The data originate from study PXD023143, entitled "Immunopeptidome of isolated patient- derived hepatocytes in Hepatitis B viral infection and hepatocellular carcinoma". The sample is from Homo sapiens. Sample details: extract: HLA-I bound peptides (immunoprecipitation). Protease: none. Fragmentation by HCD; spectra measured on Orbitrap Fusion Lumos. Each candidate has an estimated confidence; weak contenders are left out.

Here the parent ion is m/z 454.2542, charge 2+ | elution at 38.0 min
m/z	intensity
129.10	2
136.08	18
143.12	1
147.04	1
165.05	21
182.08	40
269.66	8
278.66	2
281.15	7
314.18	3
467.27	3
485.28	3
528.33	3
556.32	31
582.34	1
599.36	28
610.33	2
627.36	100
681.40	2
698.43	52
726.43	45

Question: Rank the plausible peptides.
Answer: RVGATAAVY
Probability correct: 0.99
Alternatives: -

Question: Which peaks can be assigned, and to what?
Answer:
136.08 → immonium Y
182.08 → y1
269.66 → b6-H2O 2+
278.66 → b6 2+
281.15 → y2
314.18 → b7 2+
467.27 → b5-H2O
485.28 → b5
528.33 → a6
556.32 → b6
599.36 → a7
610.33 → b7-NH3
627.36 → b7
698.43 → a8
726.43 → b8

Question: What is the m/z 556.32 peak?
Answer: That's b6 at m/z 556.32, in other words the first 6 residues (RVGATA), charge 1+.

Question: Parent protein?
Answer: Histone H2A.Z (H2AZ1, P0C0S5), residues 46 to 54; it is shared, with other genes numbering 1.

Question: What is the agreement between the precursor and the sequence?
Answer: The m/z should be 454.2534 in theory, so the error is +1.7 ppm.

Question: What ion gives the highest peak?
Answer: The ion b7 accounts for m/z 627.36: the first 7 residues (RVGATAA), charge 1+.